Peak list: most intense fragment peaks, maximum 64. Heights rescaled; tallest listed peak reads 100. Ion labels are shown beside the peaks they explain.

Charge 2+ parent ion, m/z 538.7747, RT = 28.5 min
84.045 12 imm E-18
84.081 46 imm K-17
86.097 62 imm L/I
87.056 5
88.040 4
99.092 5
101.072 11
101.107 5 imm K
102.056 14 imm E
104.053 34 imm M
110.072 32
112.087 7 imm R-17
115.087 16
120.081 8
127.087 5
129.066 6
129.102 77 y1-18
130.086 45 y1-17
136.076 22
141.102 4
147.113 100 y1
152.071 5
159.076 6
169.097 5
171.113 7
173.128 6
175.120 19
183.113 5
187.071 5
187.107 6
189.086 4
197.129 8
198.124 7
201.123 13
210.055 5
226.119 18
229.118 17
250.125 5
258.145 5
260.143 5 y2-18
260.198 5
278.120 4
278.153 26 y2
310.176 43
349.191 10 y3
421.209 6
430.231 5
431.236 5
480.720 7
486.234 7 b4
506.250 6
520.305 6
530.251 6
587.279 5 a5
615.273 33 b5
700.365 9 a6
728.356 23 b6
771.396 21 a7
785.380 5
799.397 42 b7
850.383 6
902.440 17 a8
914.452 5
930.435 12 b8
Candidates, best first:
* RAEEELAMK	near certain, 99%
Chemical formula: C44H77N13O16S; Precursor mass error: +1.5 ppm; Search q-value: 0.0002; Source protein: ATPase family AAA domain-containing protein 3 (atad-3, Q20748); Location: 137-145; Protein's organism: Caenorhabditis elegans; Neutral mass: 1075.535 Da

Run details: Species in the dataset: Caenorhabditis elegans and Homo sapiens. The digesting enzyme was trypsin. Acquisition details: instrument Q Exactive HF, fragmentation HCD.